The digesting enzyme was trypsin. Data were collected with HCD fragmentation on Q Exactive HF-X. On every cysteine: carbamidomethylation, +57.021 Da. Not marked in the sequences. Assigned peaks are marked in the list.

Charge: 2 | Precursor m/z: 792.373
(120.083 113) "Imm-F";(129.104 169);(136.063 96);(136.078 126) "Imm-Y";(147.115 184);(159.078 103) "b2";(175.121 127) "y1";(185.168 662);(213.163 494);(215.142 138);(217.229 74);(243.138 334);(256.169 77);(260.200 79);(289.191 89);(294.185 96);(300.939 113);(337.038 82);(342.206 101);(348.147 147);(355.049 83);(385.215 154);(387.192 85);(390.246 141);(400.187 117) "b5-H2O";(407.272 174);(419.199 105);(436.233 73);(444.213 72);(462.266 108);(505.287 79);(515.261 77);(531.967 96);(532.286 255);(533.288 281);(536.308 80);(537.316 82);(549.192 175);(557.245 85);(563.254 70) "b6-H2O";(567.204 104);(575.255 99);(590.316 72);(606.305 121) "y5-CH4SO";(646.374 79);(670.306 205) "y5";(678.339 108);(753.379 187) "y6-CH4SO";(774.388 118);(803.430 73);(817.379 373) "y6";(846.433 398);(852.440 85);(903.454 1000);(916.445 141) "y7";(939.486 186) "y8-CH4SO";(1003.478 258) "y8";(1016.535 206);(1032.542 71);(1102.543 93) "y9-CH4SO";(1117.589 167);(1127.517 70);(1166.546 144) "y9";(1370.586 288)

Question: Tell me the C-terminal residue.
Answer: That is arginine (R).

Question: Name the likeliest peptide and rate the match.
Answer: TGTGTYSVFGYQM[Oxidation]R
Certainty: 99%

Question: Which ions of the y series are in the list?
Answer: y1, y5, y6, y7, y8 and y9.